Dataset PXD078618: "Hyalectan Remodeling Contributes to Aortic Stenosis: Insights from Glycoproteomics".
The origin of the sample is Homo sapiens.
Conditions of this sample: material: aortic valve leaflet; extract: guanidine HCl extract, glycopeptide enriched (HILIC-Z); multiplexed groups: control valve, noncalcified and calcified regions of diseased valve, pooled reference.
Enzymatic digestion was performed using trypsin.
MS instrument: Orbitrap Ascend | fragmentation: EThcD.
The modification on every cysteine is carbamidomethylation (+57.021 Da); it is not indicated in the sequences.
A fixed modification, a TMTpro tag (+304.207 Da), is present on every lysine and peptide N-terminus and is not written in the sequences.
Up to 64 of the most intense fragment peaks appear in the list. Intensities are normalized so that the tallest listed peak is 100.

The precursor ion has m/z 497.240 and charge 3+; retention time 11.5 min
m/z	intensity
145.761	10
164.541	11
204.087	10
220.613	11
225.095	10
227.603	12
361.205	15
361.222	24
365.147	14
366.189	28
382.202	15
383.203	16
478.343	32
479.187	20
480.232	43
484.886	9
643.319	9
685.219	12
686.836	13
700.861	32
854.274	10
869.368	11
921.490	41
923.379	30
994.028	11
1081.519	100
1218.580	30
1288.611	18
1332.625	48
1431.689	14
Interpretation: RCPADCHNR
Estimated probability: 99%
Lower-ranked matches: none close
Formula: C52[13C]7H97N21[15N]2O18S2; Monoisotopic mass: 1488.6999 Da; Matched intensity: 40%; Cleavages seen: 6 of 8; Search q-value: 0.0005; Species: Homo sapiens; Order not shown by the fragments: P3-D5
Explained peaks:
478.34 → c1
869.37 → y7
921.49 → c5
1081.52 → c6
1218.58 → c7
1332.63 → c8